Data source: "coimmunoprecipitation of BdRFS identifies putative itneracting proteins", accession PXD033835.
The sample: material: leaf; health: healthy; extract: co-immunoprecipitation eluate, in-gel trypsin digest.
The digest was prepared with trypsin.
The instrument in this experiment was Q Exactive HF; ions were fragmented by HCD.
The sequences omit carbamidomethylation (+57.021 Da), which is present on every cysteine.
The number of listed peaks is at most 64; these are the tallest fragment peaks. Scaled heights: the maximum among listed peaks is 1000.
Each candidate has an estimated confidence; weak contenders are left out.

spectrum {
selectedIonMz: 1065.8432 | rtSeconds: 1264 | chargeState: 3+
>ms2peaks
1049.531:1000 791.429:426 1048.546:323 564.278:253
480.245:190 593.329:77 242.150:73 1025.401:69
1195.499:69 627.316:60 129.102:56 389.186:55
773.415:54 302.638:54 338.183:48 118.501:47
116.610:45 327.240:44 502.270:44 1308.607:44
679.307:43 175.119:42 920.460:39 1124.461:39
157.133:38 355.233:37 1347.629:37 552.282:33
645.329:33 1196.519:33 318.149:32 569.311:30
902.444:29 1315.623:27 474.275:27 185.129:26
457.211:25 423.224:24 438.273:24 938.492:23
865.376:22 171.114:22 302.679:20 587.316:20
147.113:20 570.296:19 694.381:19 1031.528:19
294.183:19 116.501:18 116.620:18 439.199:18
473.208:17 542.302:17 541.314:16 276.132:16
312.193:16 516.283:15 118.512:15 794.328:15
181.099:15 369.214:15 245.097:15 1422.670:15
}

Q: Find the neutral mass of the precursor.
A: Neutral mass: 3194.508 Da; formula: (m/z − 1.00728) × 3.

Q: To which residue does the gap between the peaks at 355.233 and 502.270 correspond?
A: Spacing 147.037 -> methionine (M) with oxidation, residue mass 147.035.

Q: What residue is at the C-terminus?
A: R, that is, arginine.

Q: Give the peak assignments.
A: 175.119 -> y_1 +R | 338.183 -> y_2 +Y | 564.278 -> y_4 +PE | 679.307 -> y_5 +D | 794.328 -> y_6 +D | 865.376 -> y_7 +A | 1025.401 -> y_8 +C | 1124.461 -> y_9 +V | 1195.499 -> y_10 +A | 1308.607 -> y_11 +I | 1347.629 -> y_23^2 | 185.129 -> b_2 +AI | 242.150 -> b_3 +G | 355.233 -> b_4 +L | 502.270 -> b_5 +M(ox) | 1315.623 -> y_23-64^2 | 438.273 -> b_5-64 | 157.133 -> a_2 | 327.240 -> a_4 | 474.275 -> a_5 | 318.149 -> int GLM(ox) | 473.208 -> int PM(ox)ID

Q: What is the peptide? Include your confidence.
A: AIGLM(ox)PM(ox)IDQGEKDDKIIAVCADDPEYR (99%)

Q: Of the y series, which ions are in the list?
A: y1, y2, y4, y5, y6, y7, y8, y9, y10, y11 and y23.